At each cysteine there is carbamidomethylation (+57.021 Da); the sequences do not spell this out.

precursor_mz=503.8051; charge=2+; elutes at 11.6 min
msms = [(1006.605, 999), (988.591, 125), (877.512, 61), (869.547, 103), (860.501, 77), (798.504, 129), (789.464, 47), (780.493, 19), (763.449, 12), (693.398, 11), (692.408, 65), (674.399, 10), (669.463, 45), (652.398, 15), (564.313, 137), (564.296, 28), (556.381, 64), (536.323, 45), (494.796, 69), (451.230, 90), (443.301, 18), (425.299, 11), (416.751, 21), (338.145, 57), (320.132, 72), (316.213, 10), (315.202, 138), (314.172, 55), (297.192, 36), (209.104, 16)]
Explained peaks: {"315.202": "y3 +PAK", "443.301": "y4 +K", "556.381": "y5 +L", "669.463": "y6 +L", "798.504": "y7 +E", "869.547": "y8 +A", "209.104": "b2 +HA", "338.145": "b3 +E", "451.230": "b4 +L", "564.313": "b5 +L", "692.408": "b6 +K", "789.464": "b7 +P", "860.501": "b8 +A", "297.192": "y3-H2O", "780.493": "y7-H2O", "320.132": "b3-H2O", "674.399": "b6-H2O", "536.323": "a5", "494.796": "precursor-H2O++", "1006.605": "precursor", "314.172": "internal AEL"}
Candidates, best first:
- HAELLKPAK [99%]
Monoisotopic mass: 1005.5971 Da
Intensity explained: 89%
Backbone bonds with an ion: 8 of 8
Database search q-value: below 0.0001
Observed mass: 1005.596 Da
Order not fixed by the main ion series: none

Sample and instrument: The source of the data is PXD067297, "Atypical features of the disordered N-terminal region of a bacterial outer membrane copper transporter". Sample origin: Caulobacter vibrioides NA1000. Sample details: strain: NA1000; medium: PYE. Protein digestion was performed with trypsin. Which instrument? timsTOF Pro.